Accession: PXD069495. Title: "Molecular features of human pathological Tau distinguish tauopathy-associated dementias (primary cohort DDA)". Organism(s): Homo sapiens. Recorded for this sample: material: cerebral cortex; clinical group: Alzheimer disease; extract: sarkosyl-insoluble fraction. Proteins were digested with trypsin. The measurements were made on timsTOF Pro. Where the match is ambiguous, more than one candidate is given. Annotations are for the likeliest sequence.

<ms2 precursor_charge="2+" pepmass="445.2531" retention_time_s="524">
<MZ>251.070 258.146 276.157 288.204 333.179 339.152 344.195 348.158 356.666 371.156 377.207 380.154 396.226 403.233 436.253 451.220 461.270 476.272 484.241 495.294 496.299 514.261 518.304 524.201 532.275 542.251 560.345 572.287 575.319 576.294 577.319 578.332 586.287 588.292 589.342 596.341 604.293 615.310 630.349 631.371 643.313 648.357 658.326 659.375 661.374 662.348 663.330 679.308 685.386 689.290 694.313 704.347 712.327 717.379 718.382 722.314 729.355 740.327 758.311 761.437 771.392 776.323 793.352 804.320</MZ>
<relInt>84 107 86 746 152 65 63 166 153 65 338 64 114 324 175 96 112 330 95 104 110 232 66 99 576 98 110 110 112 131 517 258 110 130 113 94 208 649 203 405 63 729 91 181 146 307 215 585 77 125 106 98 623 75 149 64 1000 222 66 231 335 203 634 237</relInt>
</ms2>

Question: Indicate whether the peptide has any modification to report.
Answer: No.

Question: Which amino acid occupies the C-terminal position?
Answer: Residue: lysine (K).

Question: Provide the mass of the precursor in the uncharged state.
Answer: 888.492 Da, where the mass equals 2 times (m/z − 1.00728).

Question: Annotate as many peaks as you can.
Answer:
- 276.16: y2 +EK
- 377.21: y3 +T
- 476.27: y4 +V
- 577.32: y5 +T
- 648.36: y6 +A
- 761.44: y7 +I
- 258.15: y2-H2O
- 630.35: y6-H2O
- 396.23: b4-H2O
- 495.29: b5-H2O
- 596.34: b6-H2O
- 436.25: precursor-H2O²⁺

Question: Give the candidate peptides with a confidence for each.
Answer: QIATVTEK
Certainty: almost certain, 99%

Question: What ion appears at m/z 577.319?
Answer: Peak m/z 577.319 -> y5: the last 5 residues (TVTEK), charge 1+.

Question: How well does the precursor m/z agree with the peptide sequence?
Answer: Compared with the calculated m/z (445.2531), the error amounts to 0.0 ppm.

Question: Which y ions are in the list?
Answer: y2, y3, y4, y5, y6 and y7.

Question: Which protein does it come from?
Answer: Proteasome subunit beta type-4 (PSMB4, P28070), residues 233 to 240.